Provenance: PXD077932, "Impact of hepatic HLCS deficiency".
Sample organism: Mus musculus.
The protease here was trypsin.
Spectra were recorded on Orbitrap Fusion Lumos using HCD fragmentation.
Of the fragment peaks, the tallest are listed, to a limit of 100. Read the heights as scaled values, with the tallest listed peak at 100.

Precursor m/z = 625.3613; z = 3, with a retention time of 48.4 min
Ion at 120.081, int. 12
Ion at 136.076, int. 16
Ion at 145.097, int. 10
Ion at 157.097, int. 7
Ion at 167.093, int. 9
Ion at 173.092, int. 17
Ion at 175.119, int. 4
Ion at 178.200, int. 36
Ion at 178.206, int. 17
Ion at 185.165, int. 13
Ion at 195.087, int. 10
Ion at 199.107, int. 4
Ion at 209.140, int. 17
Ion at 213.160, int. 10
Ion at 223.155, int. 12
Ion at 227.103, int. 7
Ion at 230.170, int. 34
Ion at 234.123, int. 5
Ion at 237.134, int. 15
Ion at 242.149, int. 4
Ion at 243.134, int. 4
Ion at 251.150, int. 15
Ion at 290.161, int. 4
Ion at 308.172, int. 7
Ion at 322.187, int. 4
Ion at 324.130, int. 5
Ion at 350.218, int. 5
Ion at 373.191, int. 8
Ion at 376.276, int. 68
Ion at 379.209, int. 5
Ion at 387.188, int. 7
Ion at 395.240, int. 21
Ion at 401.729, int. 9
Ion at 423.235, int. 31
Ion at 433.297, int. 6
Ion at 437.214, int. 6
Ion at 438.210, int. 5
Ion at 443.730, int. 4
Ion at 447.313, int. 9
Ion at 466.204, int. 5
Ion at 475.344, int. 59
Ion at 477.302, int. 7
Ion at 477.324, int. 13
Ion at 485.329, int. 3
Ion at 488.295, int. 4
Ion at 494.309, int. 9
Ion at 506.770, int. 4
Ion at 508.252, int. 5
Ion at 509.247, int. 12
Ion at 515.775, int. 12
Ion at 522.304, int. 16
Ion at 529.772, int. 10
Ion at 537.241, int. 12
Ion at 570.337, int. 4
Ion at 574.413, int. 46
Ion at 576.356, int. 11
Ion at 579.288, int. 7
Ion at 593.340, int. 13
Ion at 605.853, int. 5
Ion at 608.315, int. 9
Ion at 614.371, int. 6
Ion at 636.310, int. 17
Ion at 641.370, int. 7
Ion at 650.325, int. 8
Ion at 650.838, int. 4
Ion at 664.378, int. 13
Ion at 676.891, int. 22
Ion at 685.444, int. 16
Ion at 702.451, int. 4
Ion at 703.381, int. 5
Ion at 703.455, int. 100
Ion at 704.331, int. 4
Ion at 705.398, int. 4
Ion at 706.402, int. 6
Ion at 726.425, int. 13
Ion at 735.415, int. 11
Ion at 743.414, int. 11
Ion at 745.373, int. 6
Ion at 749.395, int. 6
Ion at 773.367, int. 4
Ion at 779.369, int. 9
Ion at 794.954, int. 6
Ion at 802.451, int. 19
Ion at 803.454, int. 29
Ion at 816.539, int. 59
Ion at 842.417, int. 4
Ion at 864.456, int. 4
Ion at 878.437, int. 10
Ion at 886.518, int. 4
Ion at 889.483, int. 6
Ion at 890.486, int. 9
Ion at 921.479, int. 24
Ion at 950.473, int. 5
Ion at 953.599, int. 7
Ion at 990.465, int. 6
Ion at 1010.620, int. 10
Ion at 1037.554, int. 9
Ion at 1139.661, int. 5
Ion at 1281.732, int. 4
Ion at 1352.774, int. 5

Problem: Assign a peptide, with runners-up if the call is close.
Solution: TALHVAAAEGHIEVVK[+229.1629] (0.99)

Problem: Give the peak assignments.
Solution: y(4) 703.46 | y(1) 376.28 | y(2) 475.34 | y(5) 816.54 | y(3) 574.41 | intact tag 230.17 | b(4) 423.24 | b(10) 921.48 | y(11)++ 676.89 | a(4) 395.24 | b(2) 173.09 | HV-CO internal 209.14 | y(4)-H2O 685.44 | b(5) 522.30 | LH internal 251.15 | HV internal 237.13 | b(6) 593.34 | b(7) 664.38 | y(12)++ 726.43 | LH-CO internal 223.16 | b(8) 735.42 | GH internal 195.09 | y(7) 1010.62 | a(2) 145.10 | b(11)++ 529.77 | GH-CO internal 167.09 | a(5) 494.31 | y(6) 953.60 | y(10)++ 641.37 | y(6)++ 477.30 | HVA internal 308.17 | y(13)++ 794.95 | EGHI internal 437.21 | y(8) 1139.66 | y(11) 1352.77 | EGH internal 324.13 | LHV internal 350.22 | HVAA internal 379.21 | y(9)++ 605.85 | y(8)++ 570.34 | b(9) 864.46 | b(13)++ 650.84 | IE internal 243.13 | ALH internal 322.19 | VAA internal 242.15 | y(10) 1281.73

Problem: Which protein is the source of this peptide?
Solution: Glutaminase liver isoform, mitochondrial (Gls2, Q571F8), residues 521 to 536.

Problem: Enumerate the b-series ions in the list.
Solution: b2, b4, b5, b6, b7, b8, b9, b10, b11 and b13.